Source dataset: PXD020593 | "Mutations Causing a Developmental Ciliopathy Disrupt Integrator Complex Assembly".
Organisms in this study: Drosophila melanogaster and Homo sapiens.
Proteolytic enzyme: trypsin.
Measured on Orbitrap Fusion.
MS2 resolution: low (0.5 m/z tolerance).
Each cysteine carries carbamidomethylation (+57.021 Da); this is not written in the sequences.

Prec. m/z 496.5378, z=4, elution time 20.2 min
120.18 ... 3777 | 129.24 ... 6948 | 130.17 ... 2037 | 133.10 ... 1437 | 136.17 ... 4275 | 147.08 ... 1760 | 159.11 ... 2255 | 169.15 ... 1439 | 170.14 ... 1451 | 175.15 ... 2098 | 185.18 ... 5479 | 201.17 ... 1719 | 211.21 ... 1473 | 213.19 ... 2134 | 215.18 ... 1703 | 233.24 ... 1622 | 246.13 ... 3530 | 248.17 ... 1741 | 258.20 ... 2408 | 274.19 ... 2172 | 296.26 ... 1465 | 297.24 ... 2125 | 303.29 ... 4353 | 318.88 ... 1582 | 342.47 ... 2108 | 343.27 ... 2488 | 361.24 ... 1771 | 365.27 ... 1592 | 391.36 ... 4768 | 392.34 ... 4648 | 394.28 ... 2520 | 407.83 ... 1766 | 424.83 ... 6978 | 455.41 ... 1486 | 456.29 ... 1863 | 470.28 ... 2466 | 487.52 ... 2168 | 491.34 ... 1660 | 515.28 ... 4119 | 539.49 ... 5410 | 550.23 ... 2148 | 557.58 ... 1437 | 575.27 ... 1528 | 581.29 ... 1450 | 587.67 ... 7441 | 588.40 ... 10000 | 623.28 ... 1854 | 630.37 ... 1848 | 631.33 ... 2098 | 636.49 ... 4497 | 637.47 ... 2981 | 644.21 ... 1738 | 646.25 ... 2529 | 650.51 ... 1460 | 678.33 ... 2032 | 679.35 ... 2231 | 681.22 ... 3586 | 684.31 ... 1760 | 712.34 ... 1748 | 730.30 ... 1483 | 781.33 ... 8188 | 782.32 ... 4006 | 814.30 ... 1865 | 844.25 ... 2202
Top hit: IEKPLMPPPAKPPMLAPR
Conf.: 0.99
Modifications: none | Calculated mass: 1982.1209 Da | Bonds covered: 7 of 17 | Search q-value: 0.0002 | Organism: Drosophila melanogaster
Peaks accounted for: 175.15 (y1); 215.18 (a2); 343.27 (y3); 391.36 (y7^2); 424.83 (y12^3); 456.29 (y4); 539.49 (y10^2); 581.29 (b5 or y16^3); 587.67 (y11^2 or y5); 636.49 (y12^2); 650.51 (b12^2); 684.31 (y6); 712.34 (b6); 781.33 (y7); 782.32 (y7 13C)